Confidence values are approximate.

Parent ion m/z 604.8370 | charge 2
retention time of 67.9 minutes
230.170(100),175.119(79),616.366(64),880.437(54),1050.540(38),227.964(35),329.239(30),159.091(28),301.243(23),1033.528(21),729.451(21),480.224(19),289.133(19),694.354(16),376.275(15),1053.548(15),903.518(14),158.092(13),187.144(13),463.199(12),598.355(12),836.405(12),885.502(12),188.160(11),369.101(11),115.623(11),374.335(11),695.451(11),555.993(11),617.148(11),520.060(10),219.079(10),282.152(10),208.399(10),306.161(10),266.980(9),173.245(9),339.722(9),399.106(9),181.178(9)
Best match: (+229.16)-VWTISSMR
Confidence: near certain
Lower-ranked matches: none found
Modified residues: a TMT 6/10/11-plex tag on the N-terminus
Chemical formula: C51[13C]4H90N13[15N]O14S
Monoisotopic mass: 1207.6586 Da
Explained intensity: 64%
Cleavages seen: 6 of 7
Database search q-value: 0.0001
Source protein: Coatomer subunit beta' (beta'COP, O62621)
Position in protein: 274-281
Species: Drosophila melanogaster
Neutral mass: 1207.659 Da
Order taken from the database: none
Fragment annotation: 175.119 y1 +R, 306.161 y2 +M, 480.224 y4 +SS, 694.354 y6 +TI, 880.437 y7 +W, 329.239 b1 +(+229.16)-V, 616.366 b3 +WT, 729.451 b4 +I, 903.518 b6 +SS, 158.092 y1-NH3, 289.133 y2-NH3, 463.199 y4-NH3, 598.355 b3-H2O, 885.502 b6-H2O, 301.243 a1, 219.079 internal SM, 159.091 W immonium, 230.170 intact tag

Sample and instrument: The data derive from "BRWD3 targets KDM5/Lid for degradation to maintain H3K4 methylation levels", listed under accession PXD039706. Sample organism: Drosophila melanogaster. Recorded for this sample: material: embryos; time: 18-24 h after egg laying; extract: anti-HA immunoprecipitation; mixed conditions: BRWD3-HA IP and Oregon-R control IP, 3 replicates each. Proteins were subjected to digestion with trypsin. Spectra were recorded on Orbitrap Fusion using HCD fragmentation.